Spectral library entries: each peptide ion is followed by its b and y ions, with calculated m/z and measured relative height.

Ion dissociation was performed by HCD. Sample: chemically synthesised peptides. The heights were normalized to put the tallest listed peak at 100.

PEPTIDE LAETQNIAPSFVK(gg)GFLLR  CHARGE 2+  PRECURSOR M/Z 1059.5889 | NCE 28
m/z: 175.119 | I: 4 (y1);
m/z: 185.128 | I: 3 (b2);
m/z: 288.203 | I: 2 (y2);
m/z: 314.171 | I: 3 (b3);
m/z: 401.287 | I: 3 (y3);
m/z: 415.219 | I: 3 (b4);
m/z: 543.277 | I: 5 (b5);
m/z: 605.377 | I: 9 (y5);
m/z: 657.320 | I: 14 (b6);
m/z: 674.890 | I: 1 (y11^2);
m/z: 770.404 | I: 18 (b7);
m/z: 841.441 | I: 14 (b8);
m/z: 847.515 | I: 8 (y6);
m/z: 852.483 | I: 2 (y14^2);
m/z: 903.007 | I: 5 (y15^2);
m/z: 946.583 | I: 4 (y7);
m/z: 967.528 | I: 3 (y16^2);
m/z: 1003.047 | I: 3 (y17^2);
m/z: 1093.652 | I: 2 (y8);
m/z: 1180.684 | I: 3 (y9);
m/z: 1277.736 | I: 100 (y10);
m/z: 1348.774 | I: 78 (y11);
m/z: 1461.858 | I: 12 (y12);
m/z: 1513.801 | I: 1 (b13);
m/z: 1575.901 | I: 12 (y13);
m/z: 1703.959 | I: 2 (y14)

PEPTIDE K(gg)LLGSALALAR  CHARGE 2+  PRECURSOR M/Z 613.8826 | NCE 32
m/z: 175.119 | I: 4 (y1);
m/z: 246.156 | I: 3 (y2);
m/z: 356.229 | I: 17 (b2);
m/z: 359.240 | I: 3 (y3);
m/z: 430.277 | I: 6 (y4);
m/z: 469.313 | I: 26 (b3);
m/z: 526.335 | I: 3 (b4);
m/z: 543.361 | I: 5 (y5);
m/z: 613.367 | I: 4 (b5);
m/z: 614.398 | I: 18 (y6);
m/z: 684.404 | I: 1 (b6);
m/z: 701.430 | I: 10 (y7);
m/z: 758.452 | I: 68 (y8);
m/z: 797.488 | I: 1 (b7);
m/z: 868.525 | I: 1 (b8);
m/z: 871.536 | I: 100 (y9);
m/z: 984.620 | I: 18 (y10)

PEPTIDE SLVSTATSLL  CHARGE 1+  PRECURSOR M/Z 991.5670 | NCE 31
m/z: 201.123 | I: 100 (b2);
m/z: 300.192 | I: 94 (b3);
m/z: 387.224 | I: 35 (b4);
m/z: 488.271 | I: 15 (b5);
m/z: 559.309 | I: 56 (b6);
m/z: 660.356 | I: 23 (b7);
m/z: 747.388 | I: 26 (b8);
m/z: 860.472 | I: 17 (b9)

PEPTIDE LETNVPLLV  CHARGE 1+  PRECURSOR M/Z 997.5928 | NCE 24
m/z: 231.170 | I: 3 (y2);
m/z: 441.307 | I: 100 (y4);
m/z: 458.225 | I: 5 (b4);
m/z: 540.376 | I: 4 (y5);
m/z: 557.293 | I: 47 (b5);
m/z: 755.466 | I: 3 (y7);
m/z: 767.430 | I: 10 (b7);
m/z: 880.514 | I: 28 (b8)

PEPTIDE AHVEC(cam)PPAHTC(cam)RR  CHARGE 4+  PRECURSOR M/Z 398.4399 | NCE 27
m/z: 175.119 | I: 7 (y1);
m/z: 209.103 | I: 20 (b2);
m/z: 308.172 | I: 9 (b3);
m/z: 332.172 | I: 14 (y8^3);
m/z: 365.182 | I: 10 (y5^2);
m/z: 385.515 | I: 3 (y9^3);
m/z: 400.701 | I: 15 (y6^2);
m/z: 437.214 | I: 15 (b4);
m/z: 449.227 | I: 100 (y7^2);
m/z: 497.754 | I: 46 (y8^2);
m/z: 577.769 | I: 18 (y9^2);
m/z: 597.245 | I: 27 (b5);
m/z: 642.290 | I: 7 (y10^2)